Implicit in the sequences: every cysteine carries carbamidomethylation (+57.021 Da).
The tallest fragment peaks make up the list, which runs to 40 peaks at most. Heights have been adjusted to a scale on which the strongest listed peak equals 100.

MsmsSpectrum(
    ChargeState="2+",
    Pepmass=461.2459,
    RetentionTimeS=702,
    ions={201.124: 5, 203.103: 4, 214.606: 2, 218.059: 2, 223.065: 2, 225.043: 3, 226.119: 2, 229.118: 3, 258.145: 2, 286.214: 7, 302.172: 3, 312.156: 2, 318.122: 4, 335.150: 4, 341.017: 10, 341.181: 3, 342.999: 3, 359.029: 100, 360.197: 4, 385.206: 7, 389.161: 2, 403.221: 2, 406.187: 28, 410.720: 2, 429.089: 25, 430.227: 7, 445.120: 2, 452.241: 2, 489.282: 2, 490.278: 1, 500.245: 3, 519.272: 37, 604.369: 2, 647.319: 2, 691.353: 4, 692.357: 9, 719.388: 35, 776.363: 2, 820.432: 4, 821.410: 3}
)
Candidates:
- TTK(+72.02)IACR: 0.75
- another sequence or form: 0.25
Neutral mass: 920.477 Da
Peak labels: 519.272 = y4+ | 719.388 = y5+ | 406.187 = y3+ | 385.206 = b3-H2O+ | 820.432 = y6+ | 360.197 = y5++ | 203.103 = b2+ | 335.150 = y2+ | 318.122 = y2-NH3+ | 389.161 = y3-NH3+ | 410.720 = y6++ | 403.221 = b3+ | 452.241 = prec-H2O++

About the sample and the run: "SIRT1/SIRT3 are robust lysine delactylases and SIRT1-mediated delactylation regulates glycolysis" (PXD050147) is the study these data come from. organism=Homo sapiens. Sample details: strain: HepG2; material: cells; health: hepatoblastoma; genotype: SIRT1 knockout; extract: lysine lactylation peptide enrichment (pan anti-Kla). The digestion used trypsin. Fragmentation: HCD; instrument: Q Exactive HF.